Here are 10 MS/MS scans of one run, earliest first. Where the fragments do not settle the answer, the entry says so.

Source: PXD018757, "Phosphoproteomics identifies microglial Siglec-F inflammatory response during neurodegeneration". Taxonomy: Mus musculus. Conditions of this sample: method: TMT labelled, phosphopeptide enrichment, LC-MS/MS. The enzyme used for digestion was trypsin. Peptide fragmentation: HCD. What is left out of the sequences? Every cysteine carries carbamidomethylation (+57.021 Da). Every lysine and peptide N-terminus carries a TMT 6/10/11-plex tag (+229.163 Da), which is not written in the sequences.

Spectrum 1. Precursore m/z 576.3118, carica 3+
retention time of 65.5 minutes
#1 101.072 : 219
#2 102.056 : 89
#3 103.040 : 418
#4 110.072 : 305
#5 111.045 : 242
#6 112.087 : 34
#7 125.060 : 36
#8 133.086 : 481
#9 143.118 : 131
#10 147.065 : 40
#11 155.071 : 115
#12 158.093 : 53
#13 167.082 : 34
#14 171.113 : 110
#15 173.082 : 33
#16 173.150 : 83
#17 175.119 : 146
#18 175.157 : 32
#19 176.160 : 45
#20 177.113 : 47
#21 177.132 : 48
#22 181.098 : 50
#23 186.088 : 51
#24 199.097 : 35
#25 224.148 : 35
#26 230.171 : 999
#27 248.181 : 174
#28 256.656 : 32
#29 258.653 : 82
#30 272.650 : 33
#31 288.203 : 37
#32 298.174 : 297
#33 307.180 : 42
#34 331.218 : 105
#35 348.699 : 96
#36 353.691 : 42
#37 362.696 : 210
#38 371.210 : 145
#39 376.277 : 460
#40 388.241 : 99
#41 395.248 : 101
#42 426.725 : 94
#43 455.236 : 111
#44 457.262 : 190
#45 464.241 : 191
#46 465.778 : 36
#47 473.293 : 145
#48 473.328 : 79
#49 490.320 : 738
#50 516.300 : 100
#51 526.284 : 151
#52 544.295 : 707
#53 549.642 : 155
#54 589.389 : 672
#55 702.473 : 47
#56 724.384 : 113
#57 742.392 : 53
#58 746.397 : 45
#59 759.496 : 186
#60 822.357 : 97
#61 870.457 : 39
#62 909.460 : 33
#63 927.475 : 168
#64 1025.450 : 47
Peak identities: immonium Q (101.07), intact tag (230.17), b1 (331.22), y1 (376.28), b2 (388.24), b3-H3PO4 (457.26), y2-NH3 (473.29), y2 (490.32), b4-H3PO4 (544.30), y3 (589.39), y4 (702.47), b6-H3PO4 (742.39), y5 (759.50), b6-H2O (822.36), b7-H3PO4 (870.46), b8-H3PO4 (927.48), b8 (1025.45)
Suggested sequence: TGS[Phospho]SPTQGIVNK
How sure: 0.55
Could also be: TGSS[Phospho]PTQGIVNK (0.45)
The fragments leave the site open.

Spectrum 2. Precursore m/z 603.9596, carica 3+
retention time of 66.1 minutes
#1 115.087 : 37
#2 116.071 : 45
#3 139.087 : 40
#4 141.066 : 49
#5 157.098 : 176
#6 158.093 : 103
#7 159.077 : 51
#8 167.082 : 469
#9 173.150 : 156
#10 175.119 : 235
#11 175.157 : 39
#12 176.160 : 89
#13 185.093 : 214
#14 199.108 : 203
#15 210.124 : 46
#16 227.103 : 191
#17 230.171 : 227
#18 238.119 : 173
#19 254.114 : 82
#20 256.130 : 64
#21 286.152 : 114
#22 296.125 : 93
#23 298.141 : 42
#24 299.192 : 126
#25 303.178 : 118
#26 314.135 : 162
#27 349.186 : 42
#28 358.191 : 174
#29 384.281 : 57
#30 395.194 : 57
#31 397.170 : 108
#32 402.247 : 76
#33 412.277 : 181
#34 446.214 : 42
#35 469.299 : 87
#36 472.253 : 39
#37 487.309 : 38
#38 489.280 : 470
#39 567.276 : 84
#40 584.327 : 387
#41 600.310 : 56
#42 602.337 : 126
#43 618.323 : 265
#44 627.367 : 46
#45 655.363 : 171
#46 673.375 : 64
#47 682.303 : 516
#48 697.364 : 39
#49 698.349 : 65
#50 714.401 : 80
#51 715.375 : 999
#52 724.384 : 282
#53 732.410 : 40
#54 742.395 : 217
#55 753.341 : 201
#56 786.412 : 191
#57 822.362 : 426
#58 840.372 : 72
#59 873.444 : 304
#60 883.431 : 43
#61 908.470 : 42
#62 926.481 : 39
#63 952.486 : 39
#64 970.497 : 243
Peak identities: int. AS-H2O (141.07), int. VG (157.10), y1-NH3 (158.09), int. AS (159.08), int. SP-H2O (167.08), y1 (175.12), int. SP (185.09), int. PE-CO (199.11), int. PE (227.10), intact tag (230.17), int. ASP-H2O (238.12), int. ASP (256.13), y3-NH3 (286.15), int. PES-H2O (296.13), int. APE (298.14), y3 (303.18), int. PES (314.14), y7-H2O 2+ (349.19), y7 2+ (358.19), b1 (397.17), y4 (402.25), b2-H3PO4 (412.28), b3-H3PO4 (469.30), y5-NH3 (472.25), y5 (489.28), b3 (567.28), b4-H3PO4 (584.33), y6-H2O (600.31), y6 (618.32), b5-H3PO4 (655.36), b4 (682.30), y7-H2O (697.36), y7-NH3 (698.35), y7 (715.38), b6-H3PO4 (742.40), b5 (753.34), y8 (786.41), b6-H2O (822.36), b6 (840.37), y9 (873.44), b8-H3PO4 (926.48), y10-H2O (952.49), y10 (970.50)
Suggested sequence: S[Phospho]LGDASPSAPESVGAR
How sure: 0.99
Residues the ladder does not order: L2-G3, G14-A15

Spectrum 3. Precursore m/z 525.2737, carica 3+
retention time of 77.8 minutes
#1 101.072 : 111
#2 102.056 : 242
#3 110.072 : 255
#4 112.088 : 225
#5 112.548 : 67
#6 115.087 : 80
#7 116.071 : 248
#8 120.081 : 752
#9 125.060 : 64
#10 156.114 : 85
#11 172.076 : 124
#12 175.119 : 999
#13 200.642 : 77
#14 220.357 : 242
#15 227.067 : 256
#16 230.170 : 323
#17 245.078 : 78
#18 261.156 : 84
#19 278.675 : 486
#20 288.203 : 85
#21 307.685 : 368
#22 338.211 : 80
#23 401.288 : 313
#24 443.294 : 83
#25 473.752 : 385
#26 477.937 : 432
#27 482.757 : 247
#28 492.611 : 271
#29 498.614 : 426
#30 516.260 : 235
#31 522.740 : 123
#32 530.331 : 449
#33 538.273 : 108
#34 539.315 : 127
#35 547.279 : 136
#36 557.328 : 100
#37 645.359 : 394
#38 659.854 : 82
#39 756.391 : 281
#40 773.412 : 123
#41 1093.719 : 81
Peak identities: immonium Q (101.07), immonium E (102.06), immonium R-NH3 (112.09), immonium F (120.08), y1 (175.12), int. DE-H2O (227.07), intact tag (230.17), int. DE (245.08), b3-H3PO4 2+ (278.68), y2 (288.20), y3 (401.29), b6-H3PO4 2+ (473.75), prec-H3PO4 3+ (492.61), b6 2+ (522.74), y4 (530.33), b7-H3PO4 2+ (538.27), y5 (645.36), y6-NH3 (756.39), y6 (773.41)
Suggested sequence: RTS[Phospho]FQDELIR
How sure: 0.70
Could also be: RT[Phospho]SFQDELIR (0.30)
The fragments leave the site open.

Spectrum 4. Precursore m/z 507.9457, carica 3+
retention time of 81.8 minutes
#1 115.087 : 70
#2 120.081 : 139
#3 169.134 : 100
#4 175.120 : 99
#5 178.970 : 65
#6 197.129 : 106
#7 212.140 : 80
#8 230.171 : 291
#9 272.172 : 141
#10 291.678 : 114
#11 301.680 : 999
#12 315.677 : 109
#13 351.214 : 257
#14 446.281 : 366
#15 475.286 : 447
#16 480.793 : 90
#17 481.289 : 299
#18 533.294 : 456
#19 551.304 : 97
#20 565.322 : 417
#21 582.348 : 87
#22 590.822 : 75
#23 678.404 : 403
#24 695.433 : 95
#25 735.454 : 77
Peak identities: immonium F (120.08), int. PV-CO (169.13), y1 (175.12), int. PV (197.13), intact tag (230.17), y2 (272.17), y5 2+ (291.68), int. PRP (351.21), y8 2+ (446.28), prec-H3PO4 3+ (475.29), y9-H3PO4 2+ (480.79), b3-H3PO4 (533.29), y5-NH3 (565.32), y5 (582.35), y6-NH3 (678.40), y6 (695.43)
Suggested sequence: SFS[Phospho]PVLGPRPR
How sure: 0.95
Residues the ladder does not order: S1-S3, P4-V5, G7-R9

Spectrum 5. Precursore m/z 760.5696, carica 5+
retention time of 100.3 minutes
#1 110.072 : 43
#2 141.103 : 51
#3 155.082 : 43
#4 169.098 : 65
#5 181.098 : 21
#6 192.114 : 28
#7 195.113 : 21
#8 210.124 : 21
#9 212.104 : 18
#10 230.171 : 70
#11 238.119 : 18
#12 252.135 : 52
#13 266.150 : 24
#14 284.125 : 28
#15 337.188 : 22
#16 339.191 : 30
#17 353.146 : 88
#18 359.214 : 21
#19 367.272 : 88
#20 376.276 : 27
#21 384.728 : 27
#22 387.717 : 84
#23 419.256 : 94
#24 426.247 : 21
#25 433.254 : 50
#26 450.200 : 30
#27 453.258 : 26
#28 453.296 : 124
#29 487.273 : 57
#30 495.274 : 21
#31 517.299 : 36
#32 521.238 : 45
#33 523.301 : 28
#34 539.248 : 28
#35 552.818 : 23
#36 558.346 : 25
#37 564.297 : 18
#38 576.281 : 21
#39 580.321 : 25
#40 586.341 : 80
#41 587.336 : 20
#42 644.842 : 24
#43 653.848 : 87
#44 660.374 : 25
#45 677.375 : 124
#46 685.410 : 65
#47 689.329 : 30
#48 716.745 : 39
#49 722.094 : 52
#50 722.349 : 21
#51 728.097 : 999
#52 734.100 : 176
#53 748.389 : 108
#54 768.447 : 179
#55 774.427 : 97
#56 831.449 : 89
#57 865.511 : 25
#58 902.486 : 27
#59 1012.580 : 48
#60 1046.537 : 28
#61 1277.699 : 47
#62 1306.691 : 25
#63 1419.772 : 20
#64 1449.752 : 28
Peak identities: intact tag (230.17), int. PPG (252.14), int. PPA (266.15), int. PAD (284.13), int. PPAA (337.19), y7 2+ (339.19), b1 (359.21), y8 2+ (387.72), y4 (426.25), b2 (487.27), y5 (523.30), int. PPAASD (539.25), a3 (558.35), y6 (580.32), b3 (586.34), y7 (677.38), b4 (685.41), y17 2+ (748.39), b5-H3PO4 (768.45), y8 (774.43), y9 (831.45), y10 (902.49), y12 (1046.54), b11-H3PO4 (1306.69), b12-H3PO4 (1419.77)
Suggested sequence: EQVVT[Phospho]PPAASDIPADS[Phospho]PAPAPPGPTGSAGPPGPPGPR
How sure: 0.90
Residues the ladder does not order: T5-A20, P21-T25, G26-S27, P34-R37

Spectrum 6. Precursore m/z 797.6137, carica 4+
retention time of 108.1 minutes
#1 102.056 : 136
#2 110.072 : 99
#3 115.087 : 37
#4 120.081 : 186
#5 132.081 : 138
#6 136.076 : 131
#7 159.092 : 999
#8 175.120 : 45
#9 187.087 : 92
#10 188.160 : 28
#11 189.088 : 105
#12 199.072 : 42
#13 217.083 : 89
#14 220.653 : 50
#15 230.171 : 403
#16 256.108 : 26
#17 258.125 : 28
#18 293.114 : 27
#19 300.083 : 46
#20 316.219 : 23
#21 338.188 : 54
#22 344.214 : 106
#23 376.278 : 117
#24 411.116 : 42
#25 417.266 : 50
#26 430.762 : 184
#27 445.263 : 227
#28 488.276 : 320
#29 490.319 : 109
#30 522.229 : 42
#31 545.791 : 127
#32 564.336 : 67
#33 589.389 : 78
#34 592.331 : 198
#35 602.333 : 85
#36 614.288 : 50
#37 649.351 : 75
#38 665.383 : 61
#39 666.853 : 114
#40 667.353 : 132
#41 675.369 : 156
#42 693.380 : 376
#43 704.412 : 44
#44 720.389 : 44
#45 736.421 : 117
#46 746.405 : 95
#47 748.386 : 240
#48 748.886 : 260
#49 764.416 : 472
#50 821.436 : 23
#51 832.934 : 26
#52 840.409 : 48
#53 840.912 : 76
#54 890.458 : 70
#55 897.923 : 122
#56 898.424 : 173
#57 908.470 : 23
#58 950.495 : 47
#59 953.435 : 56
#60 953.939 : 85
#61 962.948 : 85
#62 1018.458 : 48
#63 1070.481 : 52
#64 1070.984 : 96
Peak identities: immonium E (102.06), immonium F (120.08), immonium Y (136.08), immonium W (159.09), int. SE-CO (189.09), int. SE-H2O (199.07), int. SE (217.08), intact tag (230.17), int. AW (258.13), int. YE (293.11), a1 (316.22), b1 (344.21), y1 (376.28), a2 (417.27), y5 2+ (430.76), b2 (445.26), y6 2+ (488.28), y2 (490.32), y7 2+ (545.79), a3 (564.34), y3 (589.39), b3 (592.33), y8 2+ (602.33), a4 (665.38), y9 2+ (666.85), y9 2+ 13C (667.35), b4-H2O (675.37), b4 (693.38), y4 (704.41), a5 (736.42), b5-H2O (746.41), y10 2+ (748.39), y10 2+ 13C (748.89), b5 (764.42), y12-H3PO4 2+ (840.41), y12-H3PO4 2+ 13C (840.91), y13-H3PO4 2+ (897.92), y13-H3PO4 2+ 13C (898.42), b6 (950.50), y16-H3PO4 2+ (1070.48), y16-H3PO4 2+ 13C (1070.98)
Suggested sequence: NTFTAWSEEDS[Phospho]DYEIDDRDVNK
How sure: 0.98
Residues the ladder does not order: S7-D12

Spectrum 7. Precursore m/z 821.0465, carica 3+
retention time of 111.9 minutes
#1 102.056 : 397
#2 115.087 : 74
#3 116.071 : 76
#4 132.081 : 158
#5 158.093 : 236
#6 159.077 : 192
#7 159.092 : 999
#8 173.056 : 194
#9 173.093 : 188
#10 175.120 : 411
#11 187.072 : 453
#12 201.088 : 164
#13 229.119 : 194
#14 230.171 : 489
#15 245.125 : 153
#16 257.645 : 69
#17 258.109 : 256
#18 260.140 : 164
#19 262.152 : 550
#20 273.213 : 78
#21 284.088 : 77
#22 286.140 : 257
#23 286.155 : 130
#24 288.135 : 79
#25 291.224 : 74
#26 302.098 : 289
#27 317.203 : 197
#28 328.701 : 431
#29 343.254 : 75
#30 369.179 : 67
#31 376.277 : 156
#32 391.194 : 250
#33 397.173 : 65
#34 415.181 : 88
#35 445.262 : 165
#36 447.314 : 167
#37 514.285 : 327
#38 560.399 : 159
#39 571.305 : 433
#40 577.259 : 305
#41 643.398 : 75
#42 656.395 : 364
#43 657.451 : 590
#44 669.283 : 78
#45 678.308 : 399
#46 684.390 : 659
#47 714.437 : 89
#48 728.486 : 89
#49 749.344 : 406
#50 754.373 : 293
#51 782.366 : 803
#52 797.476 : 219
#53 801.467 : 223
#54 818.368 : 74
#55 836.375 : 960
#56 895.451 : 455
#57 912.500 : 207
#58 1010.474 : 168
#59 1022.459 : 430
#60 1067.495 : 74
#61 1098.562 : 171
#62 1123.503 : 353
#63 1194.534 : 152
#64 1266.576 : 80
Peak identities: immonium E (102.06), y1-NH3 (158.09), int. SA (159.08), immonium W (159.09), int. DG (173.06), int. AT (173.09), y1 (175.12), int. GE (187.07), int. EA (201.09), int. LD (229.12), intact tag (230.17), y2-NH3 (245.13), int. GEA (258.11), int. TW-CO (260.14), y2 (262.15), int. DGE-H2O (284.09), int. LDG (286.14), int. TW (288.14), int. DGE (302.10), b1 (317.20), y3 (391.19), int. LDGE (415.18), b2 (445.26), b3-H3PO4 (514.29), b4-H3PO4 (571.31), y5 (577.26), b4 (669.28), y6 (678.31), b5-H3PO4 (684.39), y7 (749.34), a5 (754.37), b5 (782.37), b6-H3PO4 (797.48), y8-H2O (818.37), y8 (836.38), b6 (895.45), b7-H3PO4 (912.50), b7 (1010.47), y9 (1022.46), b8 (1067.50), b9-H3PO4 (1098.56), y10 (1123.50), y11 (1194.53)
Suggested sequence: SQS[Phospho]GILDGEAATWSATGEESR
How sure: 0.99
Residues the ladder does not order: S3-G4, E9-A10, G17-E18

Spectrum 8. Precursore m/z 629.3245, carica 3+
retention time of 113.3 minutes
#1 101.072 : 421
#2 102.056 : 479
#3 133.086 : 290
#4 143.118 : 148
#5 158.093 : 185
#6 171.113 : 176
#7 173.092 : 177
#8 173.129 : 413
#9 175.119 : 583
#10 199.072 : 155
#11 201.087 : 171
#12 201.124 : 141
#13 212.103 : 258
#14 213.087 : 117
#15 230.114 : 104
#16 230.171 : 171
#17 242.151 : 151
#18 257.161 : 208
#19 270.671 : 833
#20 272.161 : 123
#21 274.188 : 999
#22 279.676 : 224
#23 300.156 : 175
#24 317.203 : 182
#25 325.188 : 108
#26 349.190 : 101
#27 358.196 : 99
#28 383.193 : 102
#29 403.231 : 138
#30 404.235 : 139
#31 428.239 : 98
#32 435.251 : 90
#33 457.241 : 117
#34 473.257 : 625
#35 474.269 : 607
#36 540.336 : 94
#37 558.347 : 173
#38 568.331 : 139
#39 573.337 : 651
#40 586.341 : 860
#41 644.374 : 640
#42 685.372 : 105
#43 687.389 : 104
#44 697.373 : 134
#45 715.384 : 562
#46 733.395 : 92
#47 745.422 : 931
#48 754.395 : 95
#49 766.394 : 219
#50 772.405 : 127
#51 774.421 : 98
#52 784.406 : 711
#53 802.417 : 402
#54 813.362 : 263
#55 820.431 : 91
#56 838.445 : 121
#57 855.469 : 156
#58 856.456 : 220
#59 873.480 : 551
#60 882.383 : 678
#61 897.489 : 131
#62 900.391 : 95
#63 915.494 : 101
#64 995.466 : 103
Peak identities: immonium Q (101.07), immonium E (102.06), int. AV-CO (143.12), y1-NH3 (158.09), int. AV (171.11), int. TA (173.09), int. SL-CO (173.13), y1 (175.12), int. AE (201.09), int. SL (201.12), int. QT-H2O (212.10), int. QT (230.11), intact tag (230.17), int. LQ (242.15), y2-NH3 (257.16), int. TAV (272.16), y2 (274.19), int. VAE (300.16), b1 (317.20), y3 (403.23), b2 (404.24), y8-H2O 2+ (428.24), y4-NH3 (457.24), b3-H3PO4 (473.26), y4 (474.27), y5 (573.34), b4-H3PO4 (586.34), y6 (644.37), b5-H3PO4 (715.38), y7 (745.42), b6-H3PO4 (802.42), b5 (813.36), y8-H2O (855.47), y8-NH3 (856.46), y8 (873.48), b6-H2O (882.38), b6 (900.39), b7-H3PO4 (915.49), b7-H2O (995.47)
Suggested sequence: SSS[Phospho]LESLQTAVAEVR
How sure: 0.95
Residues the ladder does not order: S3-E5

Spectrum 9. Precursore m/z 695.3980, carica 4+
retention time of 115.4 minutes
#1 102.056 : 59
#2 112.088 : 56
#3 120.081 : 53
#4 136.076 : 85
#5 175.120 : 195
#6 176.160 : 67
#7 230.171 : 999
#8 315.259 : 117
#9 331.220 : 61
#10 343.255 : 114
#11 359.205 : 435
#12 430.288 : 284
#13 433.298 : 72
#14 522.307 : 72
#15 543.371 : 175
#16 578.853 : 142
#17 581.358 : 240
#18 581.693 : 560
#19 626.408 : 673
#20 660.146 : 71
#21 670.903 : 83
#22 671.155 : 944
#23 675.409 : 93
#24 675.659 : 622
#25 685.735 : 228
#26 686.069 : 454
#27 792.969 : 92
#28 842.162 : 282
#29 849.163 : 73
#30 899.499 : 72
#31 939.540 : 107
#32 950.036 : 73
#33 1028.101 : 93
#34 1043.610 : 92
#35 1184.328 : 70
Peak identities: immonium E (102.06), immonium R-NH3 (112.09), y1 (175.12), intact tag (230.17), a1 (315.26), b1 (343.26), y3 (359.21), b2 (430.29), y7 2+ (522.31), b3 (543.37), y8 2+ (578.85), y11 3+ (581.36), b4-H3PO4 (626.41), prec-H3PO4 4+ (670.90), y14 3+ (685.74), y14 3+ 13C (686.07), b7-H3PO4 (939.54), y14 2+ (1028.10), y7 (1043.61)
Suggested sequence: LSLT[Phospho]PTDVKELPTKEPSR
How sure: 0.98
Residues the ladder does not order: P5-D7, V8-E10, P12-E15, P16-S17

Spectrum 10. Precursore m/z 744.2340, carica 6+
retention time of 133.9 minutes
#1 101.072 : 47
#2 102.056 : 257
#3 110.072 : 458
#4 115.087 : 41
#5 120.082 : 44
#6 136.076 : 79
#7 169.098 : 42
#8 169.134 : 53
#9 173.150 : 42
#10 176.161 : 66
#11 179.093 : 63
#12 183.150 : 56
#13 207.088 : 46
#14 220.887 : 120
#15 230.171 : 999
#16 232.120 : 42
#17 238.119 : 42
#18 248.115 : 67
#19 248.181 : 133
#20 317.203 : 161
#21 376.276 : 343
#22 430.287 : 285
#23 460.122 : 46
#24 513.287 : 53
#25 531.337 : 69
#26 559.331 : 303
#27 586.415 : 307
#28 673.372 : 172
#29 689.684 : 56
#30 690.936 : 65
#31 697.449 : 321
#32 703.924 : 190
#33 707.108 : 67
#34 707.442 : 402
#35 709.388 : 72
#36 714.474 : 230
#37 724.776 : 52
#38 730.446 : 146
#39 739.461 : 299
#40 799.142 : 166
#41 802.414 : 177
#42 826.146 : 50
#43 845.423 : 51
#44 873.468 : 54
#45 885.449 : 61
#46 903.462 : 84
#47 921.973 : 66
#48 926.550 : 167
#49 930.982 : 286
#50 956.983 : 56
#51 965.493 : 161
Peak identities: immonium Q (101.07), immonium E (102.06), immonium H (110.07), intact tag (230.17), b1 (317.20), y1 (376.28), b2 (430.29), a3 (531.34), b3 (559.33), y3 (586.42), b4 (673.37), y4-NH3 (697.45), y4 (714.47), b5 (802.41), b11 2+ (873.47), b6-H2O (885.45), b6 (903.46), b12-H2O 2+ (921.97), y6 (926.55), b12 2+ (930.98)
Suggested sequence: SLENETLNKEEDCHS[Phospho]PTSKPLKPDQPLK
How sure: 0.65
Could also be: SLENETLNKEEDCHSPTS[Phospho]KPLKPDQPLK (0.15); SLENETLNKEEDCHSPT[Phospho]SKPLKPDQPLK (0.10)
The fragments leave the site open.